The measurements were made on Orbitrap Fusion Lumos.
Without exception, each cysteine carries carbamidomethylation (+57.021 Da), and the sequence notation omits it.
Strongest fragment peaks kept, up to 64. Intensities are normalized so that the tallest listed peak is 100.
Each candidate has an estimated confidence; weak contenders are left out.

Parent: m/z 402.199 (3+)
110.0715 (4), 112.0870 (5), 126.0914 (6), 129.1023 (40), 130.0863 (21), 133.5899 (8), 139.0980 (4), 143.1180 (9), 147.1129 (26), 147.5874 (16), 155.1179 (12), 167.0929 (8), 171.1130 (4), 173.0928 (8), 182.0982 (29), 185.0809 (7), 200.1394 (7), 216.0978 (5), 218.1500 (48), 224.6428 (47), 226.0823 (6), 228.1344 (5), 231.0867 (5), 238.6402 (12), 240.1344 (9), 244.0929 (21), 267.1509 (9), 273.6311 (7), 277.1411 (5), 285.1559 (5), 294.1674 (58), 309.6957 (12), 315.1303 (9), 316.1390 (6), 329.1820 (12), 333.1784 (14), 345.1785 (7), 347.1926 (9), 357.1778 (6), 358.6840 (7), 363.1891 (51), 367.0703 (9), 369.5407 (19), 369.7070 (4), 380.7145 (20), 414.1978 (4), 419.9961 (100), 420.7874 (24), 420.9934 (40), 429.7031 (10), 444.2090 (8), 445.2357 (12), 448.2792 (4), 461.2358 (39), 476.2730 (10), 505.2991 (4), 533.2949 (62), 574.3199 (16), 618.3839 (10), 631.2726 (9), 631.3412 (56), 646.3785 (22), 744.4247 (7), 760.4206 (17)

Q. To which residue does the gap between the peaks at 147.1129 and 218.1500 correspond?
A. Peak-to-peak difference 71.0371; matches alanine (A), residue mass 71.0371.

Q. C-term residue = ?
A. K = lysine.

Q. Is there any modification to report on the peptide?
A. Yes, namely phosphorylation on S3.

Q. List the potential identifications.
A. RHS[Phospho]LGLNEAK 99%

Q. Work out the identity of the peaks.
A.
m/z 533.29: b5-98
m/z 294.17: b2
m/z 631.34: y6
m/z 363.19: b3-98
m/z 218.15: y2
m/z 129.10: y1-18
m/z 461.24: y4
m/z 182.10: b3-98^2
m/z 147.11: y1
m/z 646.38: b6-98
m/z 130.09: y1-17
m/z 244.09: NE internal
m/z 380.71: b7-98^2
m/z 369.54: precursor-98^3
m/z 760.42: b7-98
m/z 574.32: y5
m/z 147.59: b2^2
m/z 329.18: y3-18
m/z 238.64: b4-98^2
m/z 445.24: b8-98^2
m/z 476.27: b4-98
m/z 429.70: b7^2
m/z 315.13: NEA internal
m/z 347.19: y3
m/z 631.27: b5
m/z 143.12: LG-28 internal
m/z 267.15: b5-98^2
m/z 444.21: y4-17
m/z 744.42: y7
m/z 200.14: y2-18
m/z 357.18: LNE internal
m/z 226.08: NE-18 internal
m/z 316.14: b5^2
m/z 285.16: GLN internal
m/z 277.14: b2-17
m/z 112.09: imm(R-17)
m/z 216.10: NE-28 internal
m/z 228.13: LN internal
m/z 231.09: b3^2
m/z 171.11: LG internal
m/z 414.20: GLNE internal
m/z 110.07: imm(H)

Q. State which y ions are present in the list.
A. y1, y2, y3, y4, y5, y6 and y7.

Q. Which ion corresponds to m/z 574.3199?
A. The ion y5 accounts for m/z 574.3199: the last 5 residues (LNEAK), charge 1+.

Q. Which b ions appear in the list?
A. b2, b3, b5 and b7.